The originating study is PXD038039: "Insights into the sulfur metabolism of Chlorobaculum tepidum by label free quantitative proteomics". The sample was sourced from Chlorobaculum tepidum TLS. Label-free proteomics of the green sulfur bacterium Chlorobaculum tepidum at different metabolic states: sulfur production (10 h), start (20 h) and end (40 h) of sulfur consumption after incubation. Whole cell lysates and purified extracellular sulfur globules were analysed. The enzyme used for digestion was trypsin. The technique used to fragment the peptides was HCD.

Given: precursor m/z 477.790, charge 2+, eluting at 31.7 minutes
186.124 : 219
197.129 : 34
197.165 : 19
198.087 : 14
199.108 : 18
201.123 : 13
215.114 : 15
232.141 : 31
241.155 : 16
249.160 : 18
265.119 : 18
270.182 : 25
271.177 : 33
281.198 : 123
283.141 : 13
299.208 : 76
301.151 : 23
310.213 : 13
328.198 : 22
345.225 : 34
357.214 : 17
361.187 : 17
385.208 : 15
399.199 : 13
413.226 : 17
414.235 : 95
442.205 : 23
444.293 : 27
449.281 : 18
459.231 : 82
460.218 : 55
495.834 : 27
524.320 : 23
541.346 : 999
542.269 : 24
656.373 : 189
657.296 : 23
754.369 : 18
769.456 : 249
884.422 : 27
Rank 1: GKLDPVIGR (confident, 99%)
Modifications: none
Matched intensity: 83%
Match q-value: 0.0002
From protein: Probable chaperone protein ClpB 2 (clpB2, Q8KA87)
Protein positions: 178-186
Organism: Chlorobaculum tepidum
Neutral mass: 953.565 Da
Residues the ladder does not order: G8-R9
Interpreted peaks:
232.141 → y2
345.225 → y3
444.293 → y4
541.346 → y5
271.177 → y5 2+
656.373 → y6
769.456 → y7
449.281 → y8 2+
186.124 → b2
299.208 → b3
414.235 → b4
215.114 → y2-NH3
328.198 → y3-NH3
524.320 → y5-NH3
281.198 → b3-H2O
199.108 → b4-NH3 2+
197.129 → int PV
270.182 → int VIG
310.213 → int PVI
357.214 → int KLD
Probable co-eluting peptide: AALYENLDEHTR, charge 3, m/z 477.90; its peaks: y3 413.226, y4 542.269, y5 657.296, y7 884.422